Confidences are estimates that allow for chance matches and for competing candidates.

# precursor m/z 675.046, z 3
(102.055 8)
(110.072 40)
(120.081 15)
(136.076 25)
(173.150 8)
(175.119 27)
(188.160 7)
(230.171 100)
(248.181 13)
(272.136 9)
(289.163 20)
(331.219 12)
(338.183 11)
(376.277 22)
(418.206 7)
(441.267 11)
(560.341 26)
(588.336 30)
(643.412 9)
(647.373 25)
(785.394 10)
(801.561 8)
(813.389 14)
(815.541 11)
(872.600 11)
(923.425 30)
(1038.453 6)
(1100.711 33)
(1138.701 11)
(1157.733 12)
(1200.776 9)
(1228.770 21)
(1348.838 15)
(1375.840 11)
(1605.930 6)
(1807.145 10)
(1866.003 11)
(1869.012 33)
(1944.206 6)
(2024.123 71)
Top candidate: (+229.16)-TIK(+229.16)ALDGAFTEENR (high, 99%)
Chemical formula: C83[13C]8H149N21[15N]2O28
Calculated monoisotopic mass: 2022.1151 Da
Share of listed intensity explained: 45%
Source protein: Talin-1 (TLN1, Q9Y490)
Protein positions: 1542-1555
Precursor neutral mass: 2022.116 Da
Order not shown by the fragments: I2-K3, T10-E11
Peak labels:
y_1	175.119
y_2	289.163
y_3	418.206
y_8	923.425
y_9	1038.453
b_1	331.219
b_3	801.561
b_4	872.600
b_6	1100.711
b_7	1157.733
b_8	1228.770
b_9	1375.840
b_11	1605.930
y_2-NH3	272.136
a_8	1200.776
immonium E	102.055
immonium F	120.081
intact tag	230.171

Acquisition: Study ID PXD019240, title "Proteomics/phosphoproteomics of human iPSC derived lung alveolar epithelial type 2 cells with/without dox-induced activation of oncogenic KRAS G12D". Organism: Homo sapiens. Sample conditions: strain: iPSC line with NKX2-1 GFP and SFTPC tdTomato reporters; material: iPSC-derived alveolar epithelial type 2 cells; genotype: doxycycline-inducible KRAS G12D in AAVS1; extract: whole proteome; tmt mix: doxycycline vs vehicle. Protease for the digest: trypsin. The peptides were measured on Q Exactive HF-X. Fragments with a clear isotope pattern were recalculated as singly charged ions.